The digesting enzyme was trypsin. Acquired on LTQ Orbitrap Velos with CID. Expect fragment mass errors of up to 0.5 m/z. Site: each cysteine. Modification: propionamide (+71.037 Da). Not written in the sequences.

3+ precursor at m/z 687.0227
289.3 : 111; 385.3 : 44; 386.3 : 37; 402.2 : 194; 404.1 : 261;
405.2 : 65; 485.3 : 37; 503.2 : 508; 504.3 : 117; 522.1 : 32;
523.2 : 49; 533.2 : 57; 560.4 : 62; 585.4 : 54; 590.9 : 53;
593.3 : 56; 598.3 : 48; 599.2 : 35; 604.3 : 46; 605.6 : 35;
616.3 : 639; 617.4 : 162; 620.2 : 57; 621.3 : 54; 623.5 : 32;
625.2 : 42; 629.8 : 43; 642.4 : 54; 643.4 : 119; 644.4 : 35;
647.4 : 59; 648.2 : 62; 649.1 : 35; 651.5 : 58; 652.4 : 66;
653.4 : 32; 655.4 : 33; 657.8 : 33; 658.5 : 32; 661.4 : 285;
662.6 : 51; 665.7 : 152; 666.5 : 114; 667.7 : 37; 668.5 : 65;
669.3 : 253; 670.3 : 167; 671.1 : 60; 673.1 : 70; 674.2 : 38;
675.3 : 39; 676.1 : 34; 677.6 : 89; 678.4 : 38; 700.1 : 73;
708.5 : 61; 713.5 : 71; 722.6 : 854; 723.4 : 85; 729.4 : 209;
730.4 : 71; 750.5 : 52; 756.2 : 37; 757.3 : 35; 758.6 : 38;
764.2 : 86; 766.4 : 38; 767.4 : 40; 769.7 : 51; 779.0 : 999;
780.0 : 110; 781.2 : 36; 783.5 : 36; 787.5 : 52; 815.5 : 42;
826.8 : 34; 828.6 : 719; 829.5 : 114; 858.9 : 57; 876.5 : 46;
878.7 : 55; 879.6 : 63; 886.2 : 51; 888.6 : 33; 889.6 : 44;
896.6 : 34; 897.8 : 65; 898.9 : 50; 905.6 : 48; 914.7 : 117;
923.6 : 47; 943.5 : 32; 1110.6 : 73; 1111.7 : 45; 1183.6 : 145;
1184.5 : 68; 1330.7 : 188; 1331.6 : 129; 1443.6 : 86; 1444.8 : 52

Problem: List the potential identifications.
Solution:
#1 IVSM(+15.99)LTPFYDFIIVDGGR [firm, 99%]

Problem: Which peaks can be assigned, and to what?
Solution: y3 289.3 | y4 404.1 | y4 M+1 405.2 | y5 503.2 | y5 M+1 504.3 | b5 560.4 | y6-H2O 598.3 | y6 616.3 | y6 M+1 617.4 | b6-H2O 643.4 | b6-H2O M+1 644.4 | b6 661.4 | b6 M+1 662.6 | b11++ 665.7 | b12++ 722.6 | y7 729.4 | y13++ 750.5 | b13++ 779.0 | b14++ 828.6 | y8 876.5 | b16++ 914.7 | b10 1183.6 | b10 M+1 1184.5 | b11 1330.7 | b11 M+1 1331.6 | b12 1443.6 | b12 M+1 1444.8

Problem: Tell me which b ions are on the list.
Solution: b5, b6, b10, b11, b12, b13, b14 and b16.

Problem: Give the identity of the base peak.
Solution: That peak, m/z 779.0, is b13++: the first 13 residues (IVSMLTPFYDFII), charge 2+.

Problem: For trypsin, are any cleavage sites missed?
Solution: It has none.

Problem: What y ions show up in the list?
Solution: y3, y4, y5, y6, y7, y8 and y13.